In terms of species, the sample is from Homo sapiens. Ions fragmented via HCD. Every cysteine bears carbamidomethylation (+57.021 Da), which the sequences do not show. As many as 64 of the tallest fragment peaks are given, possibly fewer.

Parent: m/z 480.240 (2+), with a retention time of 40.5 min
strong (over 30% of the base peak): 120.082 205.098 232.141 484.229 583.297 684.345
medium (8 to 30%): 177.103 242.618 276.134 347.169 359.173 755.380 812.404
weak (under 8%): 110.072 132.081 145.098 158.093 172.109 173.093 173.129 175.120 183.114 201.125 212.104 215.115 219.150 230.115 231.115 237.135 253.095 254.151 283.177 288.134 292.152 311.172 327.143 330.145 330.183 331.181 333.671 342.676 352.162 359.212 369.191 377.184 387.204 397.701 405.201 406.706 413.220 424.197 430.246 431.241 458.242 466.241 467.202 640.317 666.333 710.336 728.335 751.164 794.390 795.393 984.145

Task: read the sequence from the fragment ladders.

The precursor, m/z 480.240 with charge state 2+, has neutral mass 958.465 Da.

y ladder as read from the C-terminus, with water plus a proton (19.018) as the base:
y1 175.120: +156.102 = R
y2 232.141: +57.021 = G
y3 347.169: +115.028 = D
y4 484.229: +137.060 = H
y5 583.297: +99.068 = V
y6 684.345: +101.048 = T
y7 755.380: +71.035 = A
y8 812.404: +57.024 = G
Remainder from the last y ion to MH+: 147.07 = F

b ions: N-terminus first, starting mass one proton (1.007):
b2 205.098: +204.091 = a gap, perhaps F + G
b3 276.134: +71.036 = A
b4 377.184: +101.050 = T
b(n) 728.335: +351.151 = an unresolved gap
Last b ion to MH+ minus water: 213.13 = a gap, perhaps G + R, or N + V

matched_peptide = FGATVHDGR; calculated_mass = 958.462 Da.

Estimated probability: 0.99
Fragment matches: 110.072 immonium H, 120.082 immonium F, 145.098 int AT-CO, 158.093 y1-NH3, 173.093 int AT, 173.129 int TV-CO, 175.120 y1, 177.103 a2, 183.114 int TV-H2O, 201.125 int TV, 205.098 b2, 212.104 int GAT-H2O, 215.115 y2-NH3, 230.115 int GAT, 232.141 y2, 237.135 int VH, 242.618 y4 2+, 253.095 int HD, 276.134 b3, 292.152 y5 2+, 330.145 y3-NH3, 333.671 y6-H2O 2+, 342.676 y6 2+, 347.169 y3, 352.162 int VHD, 359.173 b4-H2O, 369.191 y7-H2O 2+, 377.184 b4, 397.701 y8-H2O 2+, 406.706 y8 2+, 458.242 b5-H2O, 467.202 y4-NH3, 484.229 y4, 583.297 y5, 666.333 y6-H2O, 684.345 y6, 728.335 b7, 755.380 y7, 794.390 y8-H2O, 812.404 y8